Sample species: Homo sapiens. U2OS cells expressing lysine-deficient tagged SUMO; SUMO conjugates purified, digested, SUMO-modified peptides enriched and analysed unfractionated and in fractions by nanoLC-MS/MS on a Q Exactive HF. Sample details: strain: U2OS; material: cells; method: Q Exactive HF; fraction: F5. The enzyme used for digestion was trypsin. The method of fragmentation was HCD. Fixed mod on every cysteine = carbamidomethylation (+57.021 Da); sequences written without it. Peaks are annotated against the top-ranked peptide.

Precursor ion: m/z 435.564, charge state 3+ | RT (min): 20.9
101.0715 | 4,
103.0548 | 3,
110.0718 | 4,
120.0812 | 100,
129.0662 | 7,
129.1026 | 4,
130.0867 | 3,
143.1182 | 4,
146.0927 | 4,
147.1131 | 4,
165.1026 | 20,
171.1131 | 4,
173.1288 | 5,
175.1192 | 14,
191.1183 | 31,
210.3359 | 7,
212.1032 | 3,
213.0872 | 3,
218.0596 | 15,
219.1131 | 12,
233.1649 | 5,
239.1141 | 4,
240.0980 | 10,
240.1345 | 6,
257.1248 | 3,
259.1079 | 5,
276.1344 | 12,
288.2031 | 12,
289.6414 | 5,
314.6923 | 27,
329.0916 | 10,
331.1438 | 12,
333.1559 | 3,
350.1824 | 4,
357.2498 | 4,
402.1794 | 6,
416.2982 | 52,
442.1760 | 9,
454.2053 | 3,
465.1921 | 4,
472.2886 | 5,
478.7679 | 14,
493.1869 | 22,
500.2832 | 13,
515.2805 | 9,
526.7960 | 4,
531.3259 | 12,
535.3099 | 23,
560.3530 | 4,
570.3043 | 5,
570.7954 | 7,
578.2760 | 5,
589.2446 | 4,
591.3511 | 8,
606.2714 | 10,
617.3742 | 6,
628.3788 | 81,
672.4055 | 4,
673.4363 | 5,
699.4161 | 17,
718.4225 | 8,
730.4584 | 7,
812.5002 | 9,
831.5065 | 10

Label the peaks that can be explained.
| m/z | ion |
|---|---|
| 101.0715 | imm(Q) |
| 120.0812 | imm(F) |
| 129.1026 | y1-H2O |
| 130.0867 | y1-NH3 |
| 147.1131 | y1 |
| 213.0872 | PD internal |
| 218.0596 | GC internal |
| 259.1079 | b2-NH3 |
| 276.1344 | b2 |
| 314.6923 | y5 2+ |
| 331.1438 | GCL internal |
| 333.1559 | b3 |
| 402.1794 | GCLA internal |
| 416.2982 | y3 |
| 465.1921 | a4 |
| 493.1869 | b4 |
| 515.2805 | y9 2+ |
| 531.3259 | y4 |
| 570.3043 | y10-H2O 2+ |
| 578.2760 | a5 |
| 589.2446 | b5-NH3 |
| 606.2714 | b5 |
| 628.3788 | y5 |
| 699.4161 | y6 |
| 812.5002 | y7 |

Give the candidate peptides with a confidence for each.
FQGCLAPDIRK
Assignment confidence: high, 99%
Other contenders: none

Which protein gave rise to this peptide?
Thiosulfate sulfurtransferase/rhodanese-like domain-containing protein 2 (TSTD2, Q5T7W7), residues 321 to 331.

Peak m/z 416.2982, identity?
What appears at m/z 416.2982 is y3, namely the last 3 residues (IRK), charge 1+.

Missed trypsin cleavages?
Cleavage was missed after R10, for a total of 1.